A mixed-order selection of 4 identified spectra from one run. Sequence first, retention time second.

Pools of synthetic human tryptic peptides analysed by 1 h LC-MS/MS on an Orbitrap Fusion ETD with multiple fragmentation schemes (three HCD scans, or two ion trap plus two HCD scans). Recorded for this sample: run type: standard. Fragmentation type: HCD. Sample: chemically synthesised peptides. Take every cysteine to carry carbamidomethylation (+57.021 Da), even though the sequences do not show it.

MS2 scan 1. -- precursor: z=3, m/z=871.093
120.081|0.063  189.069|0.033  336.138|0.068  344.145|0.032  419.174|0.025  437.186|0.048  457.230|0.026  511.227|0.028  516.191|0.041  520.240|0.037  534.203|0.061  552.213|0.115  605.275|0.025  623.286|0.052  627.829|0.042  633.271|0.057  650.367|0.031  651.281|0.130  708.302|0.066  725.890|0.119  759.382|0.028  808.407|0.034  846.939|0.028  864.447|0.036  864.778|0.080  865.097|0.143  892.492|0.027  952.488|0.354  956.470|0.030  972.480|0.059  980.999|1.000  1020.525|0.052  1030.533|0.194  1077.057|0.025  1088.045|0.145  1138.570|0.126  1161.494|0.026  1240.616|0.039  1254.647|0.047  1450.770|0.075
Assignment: MGFTDVGPNNQPVSFQEIFEAKR
Probability correct: 0.99
Peak identities: immonium F = 120.081; b2 = 189.069; b3 = 336.138; b4-H2O = 419.174; b4 = 437.186; b5-H2O = 534.203; b5 = 552.213; a6 = 623.286; y10^2 = 627.829; b6-H2O = 633.271; y5 = 650.367; b6 = 651.281; b7 = 708.302; y12^2 = 725.890; y20^3 = 759.382; y21^3 = 808.407; y14^2 = 846.939; precursor-H2O^3 = 865.097; y7 = 892.492; y16^2 = 952.488; y17-NH3^2 = 972.480; y17^2 = 980.999; y18^2 = 1030.533; y19^2 = 1088.045; y20^2 = 1138.570; b11 = 1161.494; y22^2 = 1240.616; y10 = 1254.647; y12 = 1450.770
RT (min): 48.8

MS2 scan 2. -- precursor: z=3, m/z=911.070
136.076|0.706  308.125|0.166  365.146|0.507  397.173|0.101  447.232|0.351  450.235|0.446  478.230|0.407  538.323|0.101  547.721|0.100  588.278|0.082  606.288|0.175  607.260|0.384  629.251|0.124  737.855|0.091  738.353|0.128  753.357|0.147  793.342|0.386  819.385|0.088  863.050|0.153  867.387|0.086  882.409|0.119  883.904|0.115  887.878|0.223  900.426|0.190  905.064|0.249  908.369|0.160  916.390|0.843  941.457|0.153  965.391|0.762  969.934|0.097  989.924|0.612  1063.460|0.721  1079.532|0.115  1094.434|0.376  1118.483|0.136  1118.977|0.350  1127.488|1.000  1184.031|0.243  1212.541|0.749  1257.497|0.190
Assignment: SGYGIQFFGPKEYYEGDWCGSQR
Probability correct: 0.99
Peak identities: immonium Y = 136.076; b3 = 308.125; b4 = 365.146; y6^2 = 397.173; y4 = 447.232; a5 = 450.235; b5 = 478.230; y9^2 = 547.721; b6-H2O = 588.278; b6 = 606.288; y5 = 607.260; y10^2 = 629.251; b13^2 = 737.855; b13^2 isotope = 738.353; b7 = 753.357; y6 = 793.342; b14^2 = 819.385; y21^3 = 863.050; b8-H2O = 882.409; b15^2 = 883.904; y14^2 = 887.878; b8 = 900.426; precursor-H2O^3 = 905.064; y7 = 908.369; y15^2 = 916.390; y8 = 965.391; b17^2 = 969.934; y16^2 = 989.924; y17^2 = 1063.460; y9 = 1094.434; y18-H2O^2 = 1118.483; y18-NH3^2 = 1118.977; y18^2 = 1127.488; y19^2 = 1184.031; y20^2 = 1212.541; y10 = 1257.497
RT (min): 44.4

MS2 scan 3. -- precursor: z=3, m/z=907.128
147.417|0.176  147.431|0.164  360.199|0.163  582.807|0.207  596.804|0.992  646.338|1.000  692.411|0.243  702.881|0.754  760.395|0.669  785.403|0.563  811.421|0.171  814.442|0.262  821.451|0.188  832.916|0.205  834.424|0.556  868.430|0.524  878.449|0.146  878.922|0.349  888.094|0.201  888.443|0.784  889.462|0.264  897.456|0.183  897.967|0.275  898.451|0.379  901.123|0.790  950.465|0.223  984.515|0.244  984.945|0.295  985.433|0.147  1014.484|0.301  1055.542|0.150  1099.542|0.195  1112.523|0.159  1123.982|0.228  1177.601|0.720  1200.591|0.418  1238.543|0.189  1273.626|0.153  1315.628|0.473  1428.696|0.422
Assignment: FAFPGHREIHVLDTDYEGYAILR
Probability correct: 0.99
Peak identities: b10^2 = 596.804; b11^2 = 646.338; y6 = 692.411; b12^2 = 702.881; b13^2 = 760.395; y20^3 = 785.403; y7 = 821.451; y14^2 = 832.916; y21^3 = 834.424; b15^2 = 868.430; y15^2 = 889.462; precursor-H2O^3 = 901.123; y8 = 984.515; b17^2 = 1014.484; b9 = 1055.542; y9 = 1099.542; y20^2 = 1177.601; y10 = 1200.591; y11 = 1315.628; y12 = 1428.696
RT (min): 44.2

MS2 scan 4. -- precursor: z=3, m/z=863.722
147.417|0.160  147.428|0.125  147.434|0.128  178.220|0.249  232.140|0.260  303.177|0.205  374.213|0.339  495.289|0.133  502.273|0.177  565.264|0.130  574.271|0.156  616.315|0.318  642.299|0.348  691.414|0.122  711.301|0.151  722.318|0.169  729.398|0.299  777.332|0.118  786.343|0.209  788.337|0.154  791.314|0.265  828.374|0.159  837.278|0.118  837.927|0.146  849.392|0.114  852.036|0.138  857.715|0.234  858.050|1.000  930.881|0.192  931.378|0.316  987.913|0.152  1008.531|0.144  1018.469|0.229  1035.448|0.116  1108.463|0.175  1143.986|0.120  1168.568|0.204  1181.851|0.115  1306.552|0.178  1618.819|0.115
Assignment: PPKATPVSETCDCQCELNQAAGR
Probability correct: 0.99
Peak identities: y2 = 232.140; y3 = 303.177; y4 = 374.213; b5 = 495.289; y5 = 502.273; y10-NH3^2 = 565.264; y6 = 616.315; b12^2 = 642.299; b7 = 691.414; y12^2 = 711.301; b13^2 = 722.318; y7 = 729.398; b14-H2O^2 = 777.332; b14^2 = 786.343; y13^2 = 791.314; precursor-H2O^3 = 857.715; precursor-NH3^3 = 858.050; b16^2 = 930.881; b16^2 isotope = 931.378; b10 = 1008.531; y9 = 1018.469; b18-H2O^2 = 1035.448; b19^2 = 1108.463; b20^2 = 1143.986; b11 = 1168.568; y11 = 1306.552
RT (min): 24.6